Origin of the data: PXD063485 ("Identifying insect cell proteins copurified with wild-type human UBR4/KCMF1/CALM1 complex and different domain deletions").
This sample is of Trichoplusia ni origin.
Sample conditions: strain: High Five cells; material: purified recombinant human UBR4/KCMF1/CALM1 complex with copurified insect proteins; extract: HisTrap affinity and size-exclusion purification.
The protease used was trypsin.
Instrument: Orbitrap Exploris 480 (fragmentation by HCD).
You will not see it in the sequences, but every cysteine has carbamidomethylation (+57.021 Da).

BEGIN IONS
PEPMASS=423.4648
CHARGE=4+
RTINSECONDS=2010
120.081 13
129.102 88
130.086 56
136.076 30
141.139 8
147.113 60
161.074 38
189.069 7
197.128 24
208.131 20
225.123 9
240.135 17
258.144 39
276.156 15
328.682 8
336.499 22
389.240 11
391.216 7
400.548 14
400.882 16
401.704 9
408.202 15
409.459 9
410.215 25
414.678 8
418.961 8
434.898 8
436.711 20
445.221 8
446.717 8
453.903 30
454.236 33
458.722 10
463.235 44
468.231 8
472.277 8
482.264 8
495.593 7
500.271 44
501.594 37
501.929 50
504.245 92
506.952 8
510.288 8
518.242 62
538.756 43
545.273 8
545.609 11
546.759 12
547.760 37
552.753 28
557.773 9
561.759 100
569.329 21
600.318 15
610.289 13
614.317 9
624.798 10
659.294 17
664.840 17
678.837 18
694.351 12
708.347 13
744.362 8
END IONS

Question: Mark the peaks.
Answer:
m/z 129.102: y1-H2O
m/z 130.086: y1-NH3
m/z 136.076: imm(Y)
m/z 147.113: y1
m/z 161.074: a2
m/z 189.069: b2
m/z 197.128: int(T(-h2o)L)
m/z 258.144: y2-H2O
m/z 276.156: y2
m/z 328.682: y6++
m/z 389.240: y3
m/z 401.704: y7-NH3++
m/z 408.202: b7++
m/z 410.215: y7++
m/z 418.961: prec-H2O++++
m/z 436.711: b8++
m/z 472.277: y4
m/z 501.594: y13+++
m/z 501.929: y13+++ iso1
m/z 518.242: b9++
m/z 545.273: y14+++
m/z 545.609: y14+++ iso1
m/z 552.753: b10-H2O++
m/z 561.759: b10++
m/z 569.329: y5
m/z 610.289: b11++
m/z 659.294: b6
m/z 708.347: b13++

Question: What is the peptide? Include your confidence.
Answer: GMARQDRGYSPT(-h2o)LEK (confidence 0.85)

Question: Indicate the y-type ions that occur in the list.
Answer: y1, y2, y3, y4, y5, y6, y7, y13 and y14.

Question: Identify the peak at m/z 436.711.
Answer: The peak at m/z 436.711 is assigned to b8++, which represents the first 8 residues (GMARQDRG), charge 2+.